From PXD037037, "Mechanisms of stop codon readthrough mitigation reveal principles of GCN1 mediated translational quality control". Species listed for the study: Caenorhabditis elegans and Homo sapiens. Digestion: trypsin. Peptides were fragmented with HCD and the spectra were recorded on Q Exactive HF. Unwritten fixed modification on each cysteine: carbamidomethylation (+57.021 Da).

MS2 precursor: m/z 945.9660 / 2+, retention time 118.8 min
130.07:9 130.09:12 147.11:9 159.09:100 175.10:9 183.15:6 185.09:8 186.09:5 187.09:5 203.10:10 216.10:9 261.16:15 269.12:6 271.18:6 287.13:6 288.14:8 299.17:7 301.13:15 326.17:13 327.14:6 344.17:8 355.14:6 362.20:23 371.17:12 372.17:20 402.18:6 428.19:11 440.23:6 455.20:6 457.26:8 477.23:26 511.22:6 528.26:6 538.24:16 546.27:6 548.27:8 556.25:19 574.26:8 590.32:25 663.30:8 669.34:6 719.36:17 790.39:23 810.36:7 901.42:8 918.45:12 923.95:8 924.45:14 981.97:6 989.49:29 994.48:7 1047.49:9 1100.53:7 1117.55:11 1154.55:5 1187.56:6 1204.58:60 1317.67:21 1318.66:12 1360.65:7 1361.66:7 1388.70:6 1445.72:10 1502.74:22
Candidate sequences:
1) TTWGGAISQAQAELDTNK (prob. 99%)
Mods: none
Formula: C80H127N23O30
Calculated monoisotopic mass: 1889.9119 Da
Precursor mass error: +2.9 ppm
Backbone bonds with an ion: 16 of 17
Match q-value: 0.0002
Protein: Intermediate filament protein ifb-2 (ifb-2, Q19286)
Observed mass: 1889.917 Da
What each peak is:
147.11: y1
261.16: y2
362.20: y3
477.23: y4
590.32: y5
719.36: y6
790.39: y7
918.45: y8
989.49: y9
1117.55: y10
1204.58: y11
1317.67: y12
1388.70: y13
1445.72: y14
1502.74: y15
203.10: b2
574.26: b6
130.09: y1-NH3
901.42: y8-NH3
1100.53: y10-NH3
1187.56: y11-NH3
185.09: b2-H2O
371.17: b3-H2O
428.19: b4-H2O
556.25: b6-H2O
669.34: b7-H2O
1154.55: b12-H2O
546.27: a6
186.09: internal GGA
216.10: internal SQ
269.12: internal SQA-H2O
287.13: internal SQA
288.14: internal TW
299.17: internal GGAI
301.13: internal WGG
372.17: internal WGGA
402.18: internal TWGG
159.09: immonium W